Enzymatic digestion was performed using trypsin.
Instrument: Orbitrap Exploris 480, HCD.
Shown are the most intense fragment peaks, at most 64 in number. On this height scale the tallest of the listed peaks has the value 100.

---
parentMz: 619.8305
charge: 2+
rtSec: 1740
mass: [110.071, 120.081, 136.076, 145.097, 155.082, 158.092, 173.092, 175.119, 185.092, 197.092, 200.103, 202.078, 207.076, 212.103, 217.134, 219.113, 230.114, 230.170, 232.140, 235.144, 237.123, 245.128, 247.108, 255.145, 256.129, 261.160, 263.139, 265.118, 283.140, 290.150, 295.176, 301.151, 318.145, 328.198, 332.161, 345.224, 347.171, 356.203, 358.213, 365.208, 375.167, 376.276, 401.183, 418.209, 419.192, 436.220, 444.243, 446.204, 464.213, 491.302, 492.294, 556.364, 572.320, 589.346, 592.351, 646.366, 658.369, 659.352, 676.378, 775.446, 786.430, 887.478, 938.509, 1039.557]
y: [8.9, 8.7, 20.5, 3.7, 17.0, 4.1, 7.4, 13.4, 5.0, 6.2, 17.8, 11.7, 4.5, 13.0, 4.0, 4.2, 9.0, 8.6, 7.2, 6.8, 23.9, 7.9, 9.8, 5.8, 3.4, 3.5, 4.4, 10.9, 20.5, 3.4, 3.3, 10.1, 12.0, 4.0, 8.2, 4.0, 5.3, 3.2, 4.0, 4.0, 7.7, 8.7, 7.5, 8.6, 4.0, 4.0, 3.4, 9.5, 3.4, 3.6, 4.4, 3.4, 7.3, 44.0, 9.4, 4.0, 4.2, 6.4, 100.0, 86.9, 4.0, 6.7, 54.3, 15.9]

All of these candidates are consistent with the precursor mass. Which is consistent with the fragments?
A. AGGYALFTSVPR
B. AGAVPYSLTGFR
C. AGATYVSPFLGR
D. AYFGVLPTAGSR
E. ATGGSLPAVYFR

Answer: C, AGATYVSPFLGR.

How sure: very strong
Peak assignments: 120.081 imm F | 136.076 imm Y | 145.097 int AT-CO | 155.082 int AT-H2O | 158.092 y1-NH3 | 173.092 int AT | 175.119 y1 | 185.092 int SP | 200.103 b3 | 212.103 int GAT-H2O | 217.134 int PF-CO | 230.114 int GAT | 232.140 y2 | 235.144 int YV-CO | 237.123 int TY-CO | 245.128 int PF | 247.108 int TY-H2O | 261.160 int FL | 263.139 int YV | 265.118 int TY | 283.140 b4-H2O | 301.151 b4 | 328.198 y3-NH3 | 332.161 int SPF | 345.224 y3 | 358.213 int PFL | 436.220 a5 | 446.204 b5-H2O | 464.213 b5 | 492.294 y4 | 572.320 y5-NH3 | 589.346 y5 | 658.369 y6-H2O | 659.352 y6-NH3 | 676.378 y6 | 775.446 y7 | 938.509 y8 | 1039.557 y9